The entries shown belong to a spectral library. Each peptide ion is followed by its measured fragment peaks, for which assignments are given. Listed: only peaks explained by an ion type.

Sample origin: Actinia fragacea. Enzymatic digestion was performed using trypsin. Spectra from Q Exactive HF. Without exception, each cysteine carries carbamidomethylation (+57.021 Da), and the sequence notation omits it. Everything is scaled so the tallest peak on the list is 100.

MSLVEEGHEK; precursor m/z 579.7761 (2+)
104.053 34.9% [imm M]
110.071 39.8% [imm H]
129.102 100.0% [y1-H2O]
130.086 35.2% [y1-NH3]
147.112 70.2% [y1]
173.128 19.8% [internal SL-CO]
183.112 22.2% [internal SL-H2O]
185.164 20.1% [internal LV-CO]
191.084 35.9% [a2]
201.068 14.5% [b2-H2O]
201.123 15.2% [internal SL]
213.159 11.6% [internal LV]
219.079 33.4% [b2]
314.152 44.3% [b3-H2O]
470.232 14.4% [y4]
599.276 27.7% [y5]
710.303 22.6% [y6-H2O]
728.317 73.6% [y6]
827.386 80.3% [y7]
940.464 35.3% [y8]
1027.504 30.9% [y9]
Estimated probability: 99%

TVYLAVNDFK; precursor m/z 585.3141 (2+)
120.080 66.2% [imm F]
129.102 37.1% [y1-H2O]
136.075 98.8% [imm Y]
147.113 21.2% [y1]
173.128 100.0% [a2]
201.122 38.7% [b2]
277.153 23.6% [y2-NH3]
294.180 18.8% [y2]
523.246 19.2% [y4]
622.314 17.2% [y5]
693.353 27.5% [y6]
806.426 19.9% [y7]
969.497 34.5% [y8]
Estimated probability: 99%

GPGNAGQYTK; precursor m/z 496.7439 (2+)
101.071 10.3% [imm Q]
127.086 100.0% [a2]
129.065 7.0% [internal AG]
129.102 58.6% [y1-H2O]
130.086 16.7% [y1-NH3]
136.075 20.4% [imm Y]
147.112 40.5% [y1]
155.081 64.5% [b2]
172.070 5.4% [internal GN]
186.086 9.7% [internal NA]
212.102 21.0% [b3]
230.149 7.4% [y2-H2O]
243.108 4.1% [internal GNA]
248.159 35.4% [y2]
257.123 6.6% [internal AGQ]
269.123 15.1% [internal PGN]
298.150 4.8% [a4]
309.118 17.2% [b4-NH3]
326.144 12.5% [b4]
340.159 4.6% [internal PGNA]
380.155 14.8% [b5-NH3]
397.180 5.0% [b5]
411.221 34.0% [y3]
459.716 8.6% [y9-NH3++]
468.230 30.6% [y9++]
487.731 7.4% [precursor-H2O++]
539.280 4.8% [y4]
565.232 5.5% [b7-NH3]
596.300 64.7% [y5]
667.337 51.0% [y6]
781.380 29.9% [y7]
820.385 5.9% [y8-H2O]
821.374 15.5% [y8-NH3]
838.400 98.7% [y8]
Estimated probability: 99%